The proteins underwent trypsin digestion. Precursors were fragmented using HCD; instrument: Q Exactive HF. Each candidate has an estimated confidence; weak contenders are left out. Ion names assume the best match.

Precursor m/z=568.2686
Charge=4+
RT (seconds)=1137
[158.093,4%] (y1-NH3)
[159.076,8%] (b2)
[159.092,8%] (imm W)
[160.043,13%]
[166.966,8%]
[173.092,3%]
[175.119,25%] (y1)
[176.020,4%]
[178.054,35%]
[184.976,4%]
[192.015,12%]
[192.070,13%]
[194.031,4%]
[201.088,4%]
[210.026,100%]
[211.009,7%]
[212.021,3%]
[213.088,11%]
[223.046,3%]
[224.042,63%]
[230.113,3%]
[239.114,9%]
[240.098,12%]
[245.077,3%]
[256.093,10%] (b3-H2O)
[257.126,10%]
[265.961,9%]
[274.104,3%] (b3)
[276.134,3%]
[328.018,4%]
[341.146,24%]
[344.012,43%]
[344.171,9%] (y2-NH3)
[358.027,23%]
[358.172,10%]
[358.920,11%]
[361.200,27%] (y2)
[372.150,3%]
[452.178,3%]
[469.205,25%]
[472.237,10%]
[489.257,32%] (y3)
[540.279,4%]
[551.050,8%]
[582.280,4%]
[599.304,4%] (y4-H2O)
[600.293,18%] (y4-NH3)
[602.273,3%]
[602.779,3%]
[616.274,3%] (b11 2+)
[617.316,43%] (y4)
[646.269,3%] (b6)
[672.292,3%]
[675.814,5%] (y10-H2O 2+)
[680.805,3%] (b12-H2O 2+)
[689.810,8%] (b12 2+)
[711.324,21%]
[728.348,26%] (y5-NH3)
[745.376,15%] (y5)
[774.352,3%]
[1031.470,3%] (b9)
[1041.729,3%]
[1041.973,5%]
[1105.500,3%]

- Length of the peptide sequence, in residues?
  Its length is 18 residues.

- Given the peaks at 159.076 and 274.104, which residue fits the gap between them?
  A difference of 115.028 is observed; it matches aspartate (D), residue mass 115.027.

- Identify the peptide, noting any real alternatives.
  #1 GTDEKDKQEAEFFQQQWR, probability 99%

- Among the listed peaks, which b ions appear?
  b2, b3, b6, b9, b11 and b12.

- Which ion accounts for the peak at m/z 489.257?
  m/z 489.257: y3, the last 3 residues (QWR), charge 1+.

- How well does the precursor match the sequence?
  Using the theoretical m/z of 568.2673, one obtains an error of +2.3 ppm.

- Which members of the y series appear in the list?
  y1, y2, y3, y4 and y5.